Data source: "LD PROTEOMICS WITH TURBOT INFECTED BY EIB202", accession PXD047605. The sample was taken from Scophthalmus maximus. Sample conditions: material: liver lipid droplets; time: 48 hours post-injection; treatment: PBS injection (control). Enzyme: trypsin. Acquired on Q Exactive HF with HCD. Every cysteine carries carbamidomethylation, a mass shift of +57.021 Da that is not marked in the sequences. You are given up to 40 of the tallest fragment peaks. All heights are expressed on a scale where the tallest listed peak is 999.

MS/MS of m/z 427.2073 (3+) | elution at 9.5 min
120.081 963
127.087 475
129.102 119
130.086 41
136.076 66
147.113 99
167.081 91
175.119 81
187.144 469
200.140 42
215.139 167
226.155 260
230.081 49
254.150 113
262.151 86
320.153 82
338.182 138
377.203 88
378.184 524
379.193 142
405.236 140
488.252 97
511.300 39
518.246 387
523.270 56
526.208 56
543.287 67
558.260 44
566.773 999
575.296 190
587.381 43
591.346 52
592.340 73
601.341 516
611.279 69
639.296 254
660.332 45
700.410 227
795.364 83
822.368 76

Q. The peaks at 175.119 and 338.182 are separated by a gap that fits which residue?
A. The observed gap, 163.063, agrees with the residue mass of tyrosine (Y), 163.063.

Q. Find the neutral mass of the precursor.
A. 1278.600 Da. Working: subtract the proton mass 1.00728 from the m/z, then multiply by 3.

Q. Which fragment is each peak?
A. 175.119 (y1 +R), 338.182 (y2 +Y), 822.368 (y6), 518.246 (y8^2+ +GR), 566.773 (y9^2+ +P), 378.184 (y9^3+), 558.260 (y9-NH3^2+), 120.081 (imm F), 136.076 (imm Y)

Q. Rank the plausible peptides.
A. FPGRPEEEYR
Confidence: very strong